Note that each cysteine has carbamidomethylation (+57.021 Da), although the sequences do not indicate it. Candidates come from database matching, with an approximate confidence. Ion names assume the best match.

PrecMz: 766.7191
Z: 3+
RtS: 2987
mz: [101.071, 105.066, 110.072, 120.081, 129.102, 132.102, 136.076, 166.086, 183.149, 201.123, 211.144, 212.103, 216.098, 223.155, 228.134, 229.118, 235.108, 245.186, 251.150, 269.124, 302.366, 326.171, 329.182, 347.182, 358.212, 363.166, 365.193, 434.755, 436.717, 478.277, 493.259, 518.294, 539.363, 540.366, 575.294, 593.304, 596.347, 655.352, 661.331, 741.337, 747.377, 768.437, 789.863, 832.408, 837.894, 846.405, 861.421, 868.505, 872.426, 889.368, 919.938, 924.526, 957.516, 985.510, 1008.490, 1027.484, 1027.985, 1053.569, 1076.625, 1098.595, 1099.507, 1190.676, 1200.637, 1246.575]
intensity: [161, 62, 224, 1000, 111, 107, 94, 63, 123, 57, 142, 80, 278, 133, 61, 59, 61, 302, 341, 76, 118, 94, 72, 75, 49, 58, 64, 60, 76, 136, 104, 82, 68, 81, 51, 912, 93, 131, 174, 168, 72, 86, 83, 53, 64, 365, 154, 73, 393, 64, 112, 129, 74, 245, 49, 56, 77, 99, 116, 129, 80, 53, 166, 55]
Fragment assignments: 132.10 (y1 +L), 245.19 (y2 +L), 251.15 (b2 +HL), 365.19 (b3 +N), 478.28 (b4 +L), 593.30 (b5 +D), 747.38 (b7 +PG), 861.42 (b8 +N), 1008.49 (b9 +F), 741.34 (b13++), 789.86 (b14++ +P), 846.41 (b15++ +L), 919.94 (b16++ +F), 1027.48 (b18++ +SQ), 347.18 (b3-H2O), 575.29 (b5-H2O), 837.89 (b15-NH3++), 223.16 (a2), 183.15 (int. PL-CO), 201.12 (int. LD-CO), 211.14 (int. PL), 216.10 (int. SQ), 228.13 (int. LN), 229.12 (int. LD), 235.11 (int. FS), 269.12 (int. PGN), 326.17 (int. LDP), 329.18 (int. SQL), 358.21 (int. PLF), 363.17 (int. FSQ), 101.07 (Imm-Q), 110.07 (Imm-H), 120.08 (Imm-F), 1027.99 (b18++ M+1)
Rank 1: HLNLDPGNFDDKDPLFSQLL - confident
Mods: none; Formula: C104H156N26O33; Error: +1.2 ppm; Intensity explained: 65%; Bond coverage: 13 of 19; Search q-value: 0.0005; Source protein: Adenosine monophosphate-protein hydrolase SidD (sidD, Q5ZSQ2); Observed mass: 2297.135 Da; Residues the ladder does not order: H1-L2, P6-G7, D10-D13, S17-Q18

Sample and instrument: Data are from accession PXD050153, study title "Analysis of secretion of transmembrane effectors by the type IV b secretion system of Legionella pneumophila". Taxonomy: Legionella pneumophila. For digestion, trypsin was used. Instrument: Q Exactive (fragmentation by HCD).